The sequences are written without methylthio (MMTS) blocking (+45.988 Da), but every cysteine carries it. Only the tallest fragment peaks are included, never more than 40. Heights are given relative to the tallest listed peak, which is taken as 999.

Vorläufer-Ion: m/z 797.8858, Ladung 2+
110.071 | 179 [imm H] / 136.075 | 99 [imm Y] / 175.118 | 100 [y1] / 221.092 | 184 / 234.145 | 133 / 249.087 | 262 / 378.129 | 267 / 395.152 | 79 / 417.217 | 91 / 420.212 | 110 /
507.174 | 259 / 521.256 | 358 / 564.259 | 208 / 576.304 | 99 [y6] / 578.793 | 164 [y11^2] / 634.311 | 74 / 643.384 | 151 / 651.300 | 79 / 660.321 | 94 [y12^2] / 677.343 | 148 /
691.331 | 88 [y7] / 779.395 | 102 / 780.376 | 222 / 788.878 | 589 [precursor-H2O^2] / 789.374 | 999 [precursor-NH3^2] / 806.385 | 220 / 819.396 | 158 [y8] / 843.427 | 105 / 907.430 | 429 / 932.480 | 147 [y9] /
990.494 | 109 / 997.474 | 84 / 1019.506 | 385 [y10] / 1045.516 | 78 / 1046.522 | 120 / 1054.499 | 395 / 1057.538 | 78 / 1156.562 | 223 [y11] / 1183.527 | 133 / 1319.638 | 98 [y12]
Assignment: QFYHSIQDLSGGSR
Probability correct: 99%
Elemental formula: C69H103N21O23; Theoretical neutral mass: 1593.7536 Da; Explained intensity: 43%; Bonds covered: 8 of 13; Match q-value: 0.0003; Protein's organism: Rattus norvegicus; Observed mass: 1593.757 Da

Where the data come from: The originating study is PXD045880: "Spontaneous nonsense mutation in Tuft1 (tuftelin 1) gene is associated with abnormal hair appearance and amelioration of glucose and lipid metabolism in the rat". Source organism: Rattus norvegicus. Sample details: strain: BXH6 recombinant inbred; material: liver; genotype: wild type. Proteolytic enzyme: trypsin. These are HCD spectra acquired on Orbitrap Exploris 480.